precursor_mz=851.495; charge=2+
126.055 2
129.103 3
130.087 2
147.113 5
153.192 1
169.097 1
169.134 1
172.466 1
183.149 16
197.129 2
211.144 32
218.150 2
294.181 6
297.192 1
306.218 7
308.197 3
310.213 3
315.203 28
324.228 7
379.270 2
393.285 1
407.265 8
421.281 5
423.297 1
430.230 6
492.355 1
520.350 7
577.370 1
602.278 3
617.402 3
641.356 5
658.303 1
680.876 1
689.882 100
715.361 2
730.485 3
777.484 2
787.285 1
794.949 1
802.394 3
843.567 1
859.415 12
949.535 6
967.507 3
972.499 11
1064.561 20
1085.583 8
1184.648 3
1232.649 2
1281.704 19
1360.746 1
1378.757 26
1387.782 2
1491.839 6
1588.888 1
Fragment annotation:
147.113  y1 +K
218.150  y2 +A
315.203  y3 +P
430.230  y4 +D
602.278  y6 +GD
715.361  y7 +L
802.394  y8 +S
859.415  y9 +G
972.499  y10 +L
1085.583  y11 +I
1184.648  y12 +V
1281.704  y13 +P
641.356  y13++
1378.757  y14 +P
689.882  y14++
1491.839  y15 +L
1588.888  y16 +P
794.949  y16++
211.144  b2 +LP
324.228  b3 +L
421.281  b4 +P
617.402  b6 +PV
730.485  b7 +I
843.567  b8 +L
1387.782  b14
129.103  y1-H2O
130.087  y1-NH3
297.192  y3-H2O
1360.746  y14-H2O
680.876  y14-H2O++
306.218  b3-H2O
183.149  a2
393.285  a4
169.097  PA internal
169.134  PV-CO internal
197.129  PV internal
294.181  PPV internal
308.197  PLP internal
310.213  PVI internal
407.265  LPPV internal
423.297  PVIL internal
520.350  PPVIL internal
577.370  PPVILG internal
Candidate sequences:
1. LPLPPVILGSLGDDPAK [99%]
Mods: none
Calculated mass: 1700.9713 Da
Backbone bonds with an ion: 15 of 16
Source protein: Cytosolic non-specific dipeptidase-like isoform X1 (LOC116307316, A0A6P8J1E9)
Neutral mass: 1700.975 Da
Order not shown by the fragments: G12-D13

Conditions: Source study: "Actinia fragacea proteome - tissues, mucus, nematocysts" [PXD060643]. The sample was taken from Actinia fragacea. Experimental condition: extract: SDT buffer protein extract, trypsin digest. Enzymatic digestion was performed using trypsin. Fragmentation: HCD; instrument: Q Exactive HF.